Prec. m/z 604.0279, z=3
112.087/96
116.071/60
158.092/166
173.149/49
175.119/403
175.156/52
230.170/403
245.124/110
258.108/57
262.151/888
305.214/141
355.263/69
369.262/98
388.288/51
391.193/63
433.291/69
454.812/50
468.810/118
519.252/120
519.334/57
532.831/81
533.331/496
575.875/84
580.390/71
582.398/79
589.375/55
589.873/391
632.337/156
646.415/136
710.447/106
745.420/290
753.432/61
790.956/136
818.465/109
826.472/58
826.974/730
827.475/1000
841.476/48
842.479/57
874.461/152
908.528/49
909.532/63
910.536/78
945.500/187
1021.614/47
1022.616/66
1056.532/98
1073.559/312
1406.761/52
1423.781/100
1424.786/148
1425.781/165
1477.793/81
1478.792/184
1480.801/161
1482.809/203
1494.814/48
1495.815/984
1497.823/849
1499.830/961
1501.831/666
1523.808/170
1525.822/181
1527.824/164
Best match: (tmtpro)-K(tmtpro)QAEILQESR, secure, 99%
Precursor error: +0.7 ppm
Intensity explained: 34%
Bonds covered: 9 of 9
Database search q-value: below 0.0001
Source protein: Tubulin-specific chaperone A (TBCA, O75347)
Neutral mass: 1809.062 Da
Order not fixed by the main ion series: none
Peak labels:
112.087/96 imm R-NH3
116.071/60 none
158.092/166 y1-NH3
173.149/49 none
175.119/403 y1
175.156/52 none
230.170/403 none
245.124/110 y2-NH3
258.108/57 none
262.151/888 y2
305.214/141 tag ion
355.263/69 none
369.262/98 b1^2
388.288/51 none
391.193/63 y3
433.291/69 b2^2
454.812/50 none
468.810/118 b3^2
519.252/120 y4
519.334/57 none
532.831/81 none
533.331/496 b4^2
575.875/84 none
580.390/71 none
582.398/79 none
589.375/55 none
589.873/391 b5^2
632.337/156 y5
646.415/136 b6^2
710.447/106 b7^2
745.420/290 y6
753.432/61 none
790.956/136 none
818.465/109 none
826.472/58 none
826.974/730 none
827.475/1000 none
841.476/48 none
842.479/57 none
874.461/152 y7
908.528/49 none
909.532/63 none
910.536/78 none
945.500/187 y8
1021.614/47 none
1022.616/66 none
1056.532/98 y9-NH3
1073.559/312 y9
1406.761/52 none
1423.781/100 none
1424.786/148 none
1425.781/165 none
1477.793/81 none
1478.792/184 none
1480.801/161 none
1482.809/203 none
1494.814/48 none
1495.815/984 none
1497.823/849 none
1499.830/961 none
1501.831/666 none
1523.808/170 none
1525.822/181 none
1527.824/164 none

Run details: Source species: Homo sapiens. Digestion: trypsin. Fragmentation: HCD; instrument: Orbitrap Exploris 480.